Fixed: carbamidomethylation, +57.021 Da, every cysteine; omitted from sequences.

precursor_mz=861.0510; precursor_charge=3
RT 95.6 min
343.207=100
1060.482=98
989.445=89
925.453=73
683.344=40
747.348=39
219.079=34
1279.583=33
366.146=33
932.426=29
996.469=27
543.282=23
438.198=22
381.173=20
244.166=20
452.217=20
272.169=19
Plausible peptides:
1) SMFLQM(ox)GTTAGPPGEAGGGAGM(ox)AEAPR (0.90)
Modifications: oxidation on M6 and oxidation on M22
Molecular formula: C106H169N31O38S3
Calculated mass: 2580.1407 Da
Error: -3.7 ppm
Intensity explained: 76%
Protein match: Neurabin-2 (Ppp1r9b, Q6R891)
Fragment ions:
343.207=100 (y3)
1060.482=98 (y12)
989.445=89 (y11)
925.453=73 (?)
683.344=40 (y7-CH4SO)
747.348=39 (y7)
219.079=34 (b2)
1279.583=33 (?)
366.146=33 (b3)
932.426=29 (y10)
996.469=27 (?)
543.282=23 (y5)
438.198=22 (y9^2)
381.173=20 (internal PPGE)
244.166=20 (?)
452.217=20 (?)
272.169=19 (y2)

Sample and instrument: The specimen is from Mus musculus. The sample: material: whole brain lysate immunoprecipitate; treatment: control IgG IP; extract: gel plug in-gel tryptic digest. Cleaved with trypsin. MS used: Q Exactive Plus.